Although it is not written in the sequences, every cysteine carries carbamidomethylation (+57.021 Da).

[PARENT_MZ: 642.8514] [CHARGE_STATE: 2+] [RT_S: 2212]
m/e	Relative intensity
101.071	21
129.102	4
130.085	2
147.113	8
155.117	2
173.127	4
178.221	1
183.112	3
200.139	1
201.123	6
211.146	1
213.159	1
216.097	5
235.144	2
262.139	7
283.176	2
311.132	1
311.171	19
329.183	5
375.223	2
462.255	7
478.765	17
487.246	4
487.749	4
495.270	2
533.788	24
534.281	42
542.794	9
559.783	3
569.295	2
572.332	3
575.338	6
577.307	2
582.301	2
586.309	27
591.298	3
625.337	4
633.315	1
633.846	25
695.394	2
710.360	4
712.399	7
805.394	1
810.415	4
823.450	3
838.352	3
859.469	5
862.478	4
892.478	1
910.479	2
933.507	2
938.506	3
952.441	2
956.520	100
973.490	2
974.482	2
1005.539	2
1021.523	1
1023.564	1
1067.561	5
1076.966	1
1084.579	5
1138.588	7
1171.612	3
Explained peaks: 147.113 y1 +K | 262.139 y2 +D | 375.223 y3 +L | 462.255 y4 +S | 575.338 y5 +L | 712.399 y6 +H | 859.469 y7 +F | 956.520 y8 +P | 478.765 y8(2+) | 1084.579 y9 +Q | 542.794 y9(2+) | 1171.612 y10 +S | 586.309 y10(2+) | 201.123 b2 +LS | 329.183 b3 +Q | 710.360 b6 +PFH | 823.450 b7 +L | 910.479 b8 +S | 1023.564 b9 +L | 1138.588 b10 +D | 129.102 y1-H2O | 130.085 y1-NH3 | 938.506 y8-H2O | 1067.561 y9-NH3 | 533.788 y9-H2O(2+) | 534.281 y9-NH3(2+) | 577.307 y10-H2O(2+) | 183.112 b2-H2O | 311.171 b3-H2O | 173.127 a2 | 633.846 prec-H2O(2+) | 216.097 int. SQ | 495.270 int. PFHL | 582.301 int. PFHLS | 101.071 imm(Q)
Rank 1: LSQPFHLSLDK
Confidence in the match: 0.99
Could also be: nothing close
Elemental formula: C59H93N15O17; Precursor mass error: +0.7 ppm; Intensity explained: 86%; Order not fixed by the main ion series: none

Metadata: Sample conditions: run type: standard. Spectra were acquired by HCD fragmentation. These are synthetic peptides, not a digest.